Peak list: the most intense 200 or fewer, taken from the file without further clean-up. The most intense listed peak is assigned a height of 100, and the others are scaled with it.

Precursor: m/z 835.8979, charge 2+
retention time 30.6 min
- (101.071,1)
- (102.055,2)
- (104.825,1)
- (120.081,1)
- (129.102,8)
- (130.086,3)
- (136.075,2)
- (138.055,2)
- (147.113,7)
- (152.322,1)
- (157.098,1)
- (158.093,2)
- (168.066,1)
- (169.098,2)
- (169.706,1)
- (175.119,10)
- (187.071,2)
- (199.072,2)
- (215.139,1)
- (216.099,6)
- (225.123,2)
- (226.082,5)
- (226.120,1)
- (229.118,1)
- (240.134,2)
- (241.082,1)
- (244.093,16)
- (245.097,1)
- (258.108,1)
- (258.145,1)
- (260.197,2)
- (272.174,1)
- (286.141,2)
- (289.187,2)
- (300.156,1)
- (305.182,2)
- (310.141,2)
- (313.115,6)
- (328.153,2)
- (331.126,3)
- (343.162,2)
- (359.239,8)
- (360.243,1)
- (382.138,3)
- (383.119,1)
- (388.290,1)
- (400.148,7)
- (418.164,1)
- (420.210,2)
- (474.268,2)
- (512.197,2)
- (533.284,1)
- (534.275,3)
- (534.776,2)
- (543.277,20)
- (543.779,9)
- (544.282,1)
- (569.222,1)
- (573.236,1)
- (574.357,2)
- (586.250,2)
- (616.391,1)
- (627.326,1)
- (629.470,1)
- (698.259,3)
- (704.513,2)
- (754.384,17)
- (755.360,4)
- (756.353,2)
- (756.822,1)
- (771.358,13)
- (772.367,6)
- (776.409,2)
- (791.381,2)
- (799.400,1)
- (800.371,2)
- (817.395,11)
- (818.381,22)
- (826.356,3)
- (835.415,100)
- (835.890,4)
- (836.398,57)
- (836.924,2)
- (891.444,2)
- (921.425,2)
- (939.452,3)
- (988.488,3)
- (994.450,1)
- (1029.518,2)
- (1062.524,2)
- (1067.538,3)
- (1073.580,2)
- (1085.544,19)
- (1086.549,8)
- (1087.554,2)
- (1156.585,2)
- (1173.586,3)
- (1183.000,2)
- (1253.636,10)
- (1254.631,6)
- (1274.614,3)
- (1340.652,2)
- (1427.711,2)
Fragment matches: {"147.11": "y(1)", "260.20": "y(2)", "388.29": "y(3)", "574.36": "y(5)", "776.41": "y(7)", "891.44": "y(8)", "988.49": "y(9)", "1085.54": "y(10)", "543.28": "y(10)^2", "1156.59": "y(11)", "1253.64": "y(12)", "627.33": "y(12)^2", "1340.65": "y(13)", "1427.71": "y(14)", "244.09": "b(2)", "331.13": "b(3)", "418.16": "b(4)", "586.25": "b(6)", "129.10": "y(1)-H2O", "130.09": "y(1)-NH3", "1067.54": "y(10)-H2O", "534.28": "y(10)-H2O^2", "226.08": "b(2)-H2O", "313.12": "b(3)-H2O", "400.15": "b(4)-H2O", "569.22": "b(6)-NH3", "216.10": "a(2)", "169.10": "internal PA", "187.07": "internal DA", "310.14": "internal PPD", "343.16": "internal SSPA", "512.20": "internal PPDSD", "102.06": "Imm-E", "245.10": "b(2)+i", "534.78": "y(10)-H2O^2+i", "543.78": "y(10)^2+i", "544.28": "y(10)^2+2i", "1086.55": "y(10)+i", "1087.55": "y(10)+2i", "1254.63": "y(12)+i"}
Putative IDs: {"NESSPAPPDSDADKLK": "99%"}
Mods: none
Formula: C69H111N19O29
Monoisotopic mass: 1669.7795 Da
Precursor error: +1.0 ppm
Explained intensity: 35%
Backbone bonds with an ion: 12 of 15
Protein: Nonsense-mediated mRNA decay factor SMG8 (SMG8, Q8ND04)
Residues: 665-680
Protein's organism: Homo sapiens
Order not fixed by the main ion series: N1-E2, S10-D11, A12-D13

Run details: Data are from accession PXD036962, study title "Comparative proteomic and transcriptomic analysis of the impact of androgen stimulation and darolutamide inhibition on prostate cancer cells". Organism: Homo sapiens. Recorded for this sample: strain: VCaP; material: prostate cancer cell line. The enzyme used for digestion was trypsin. The fragmentation method was HCD, and the measurements were made on Q Exactive Plus.